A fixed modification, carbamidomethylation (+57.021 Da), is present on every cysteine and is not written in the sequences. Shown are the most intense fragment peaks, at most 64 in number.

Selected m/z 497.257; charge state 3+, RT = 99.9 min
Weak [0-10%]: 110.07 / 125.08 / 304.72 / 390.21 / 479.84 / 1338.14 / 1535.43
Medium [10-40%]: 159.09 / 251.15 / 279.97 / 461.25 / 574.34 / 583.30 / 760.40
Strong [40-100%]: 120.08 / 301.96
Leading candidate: IHFNAFDALAGWK
Probability correct: 0.99
Next best: none in contention
Cleavages seen: 6 of 12; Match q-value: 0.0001; Precursor neutral mass: 1488.749 Da; Order not shown by the fragments: I1-H2, F3-A5, D7-A8, G11-K13
Identified fragments: 110.07 -> immonium H, 120.08 -> immonium F, 159.09 -> immonium W, 251.15 -> b2, 390.21 -> y3, 461.25 -> y4, 574.34 -> y5, 583.30 -> b5, 760.40 -> y7

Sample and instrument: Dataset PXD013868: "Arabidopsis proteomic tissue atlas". The sample was obtained from Arabidopsis thaliana. The sample: strain: Columbia-0; genotype: wild type. Proteolysis was carried out with trypsin. Fragment spectra were generated by HCD and measured on Q Exactive HF.